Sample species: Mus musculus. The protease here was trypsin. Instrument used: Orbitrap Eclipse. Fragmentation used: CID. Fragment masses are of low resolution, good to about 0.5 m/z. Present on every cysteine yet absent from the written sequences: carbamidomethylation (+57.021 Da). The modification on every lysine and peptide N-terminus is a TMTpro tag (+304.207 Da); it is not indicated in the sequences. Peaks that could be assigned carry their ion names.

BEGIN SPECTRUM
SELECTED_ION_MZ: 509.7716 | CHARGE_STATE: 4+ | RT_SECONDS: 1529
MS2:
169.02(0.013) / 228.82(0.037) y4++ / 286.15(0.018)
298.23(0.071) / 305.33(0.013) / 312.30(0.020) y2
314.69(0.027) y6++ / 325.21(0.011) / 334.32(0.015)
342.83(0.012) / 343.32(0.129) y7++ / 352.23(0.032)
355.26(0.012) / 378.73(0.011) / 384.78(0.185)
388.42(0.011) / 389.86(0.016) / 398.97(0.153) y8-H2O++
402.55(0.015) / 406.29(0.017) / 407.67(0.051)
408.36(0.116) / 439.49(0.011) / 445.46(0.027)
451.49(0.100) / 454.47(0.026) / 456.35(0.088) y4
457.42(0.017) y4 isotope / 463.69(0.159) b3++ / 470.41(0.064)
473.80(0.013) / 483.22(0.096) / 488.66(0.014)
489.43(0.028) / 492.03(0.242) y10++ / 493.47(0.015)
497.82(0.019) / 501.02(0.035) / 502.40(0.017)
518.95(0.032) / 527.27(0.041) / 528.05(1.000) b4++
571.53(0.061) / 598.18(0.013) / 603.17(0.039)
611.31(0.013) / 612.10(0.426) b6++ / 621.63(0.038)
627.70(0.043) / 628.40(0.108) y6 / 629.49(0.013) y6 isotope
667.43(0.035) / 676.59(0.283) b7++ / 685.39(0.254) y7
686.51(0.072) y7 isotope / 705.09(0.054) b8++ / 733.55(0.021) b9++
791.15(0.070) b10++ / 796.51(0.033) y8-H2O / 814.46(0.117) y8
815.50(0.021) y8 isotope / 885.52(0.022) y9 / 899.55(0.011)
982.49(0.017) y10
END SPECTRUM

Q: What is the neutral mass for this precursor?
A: M = (m/z − 1.00728) × 4 = 2035.057 Da.

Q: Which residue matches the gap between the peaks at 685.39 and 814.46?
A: The gap amounts to 129.07; the matching residue is glutamate (E) at residue mass 129.04.

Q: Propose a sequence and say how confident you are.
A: TSKEPAEGGDGSHR (99%)

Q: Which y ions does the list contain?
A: y2, y4, y6, y7, y8, y9 and y10.

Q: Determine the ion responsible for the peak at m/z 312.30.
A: m/z 312.30 represents y2, namely the last 2 residues (HR), charge 1+.

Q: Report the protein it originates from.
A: Synaptic vesicle membrane protein VAT-1 homolog-like (Vat1l, Q80TB8), residues 20 to 33.

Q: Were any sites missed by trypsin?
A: Yes: after K3 (1 in all).